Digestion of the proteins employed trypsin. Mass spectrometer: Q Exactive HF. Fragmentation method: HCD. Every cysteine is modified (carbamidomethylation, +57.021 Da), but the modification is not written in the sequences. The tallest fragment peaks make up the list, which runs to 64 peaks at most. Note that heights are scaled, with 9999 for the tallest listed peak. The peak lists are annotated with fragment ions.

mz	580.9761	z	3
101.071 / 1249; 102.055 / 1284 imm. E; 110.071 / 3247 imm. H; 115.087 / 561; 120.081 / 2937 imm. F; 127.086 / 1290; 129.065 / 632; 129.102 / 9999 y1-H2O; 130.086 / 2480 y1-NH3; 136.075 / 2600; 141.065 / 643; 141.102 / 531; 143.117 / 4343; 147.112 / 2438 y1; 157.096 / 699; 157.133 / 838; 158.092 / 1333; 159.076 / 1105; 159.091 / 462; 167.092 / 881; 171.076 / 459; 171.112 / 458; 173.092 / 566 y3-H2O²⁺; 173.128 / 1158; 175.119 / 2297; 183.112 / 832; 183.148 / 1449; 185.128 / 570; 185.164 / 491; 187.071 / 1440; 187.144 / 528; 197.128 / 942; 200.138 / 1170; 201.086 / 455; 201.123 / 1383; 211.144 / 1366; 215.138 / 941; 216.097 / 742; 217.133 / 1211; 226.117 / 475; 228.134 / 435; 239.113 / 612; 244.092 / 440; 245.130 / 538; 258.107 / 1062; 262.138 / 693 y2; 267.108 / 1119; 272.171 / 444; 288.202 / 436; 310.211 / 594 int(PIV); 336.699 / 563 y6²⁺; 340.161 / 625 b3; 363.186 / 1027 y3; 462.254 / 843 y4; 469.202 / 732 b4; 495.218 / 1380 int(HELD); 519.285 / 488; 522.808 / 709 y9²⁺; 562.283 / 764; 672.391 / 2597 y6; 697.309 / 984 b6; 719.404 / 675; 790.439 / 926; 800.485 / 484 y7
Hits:
1. TTHELDPFKPIVTDK 99%
Modified residues: none
Monoisotopic mass: 1739.9094 Da
Precursor mass error: -1.7 ppm
Share of listed intensity explained: 44%
Bond coverage: 9 of 14
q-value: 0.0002
Residues the ladder does not order: T1-H3, L5-D6, P7-F8, P10-I11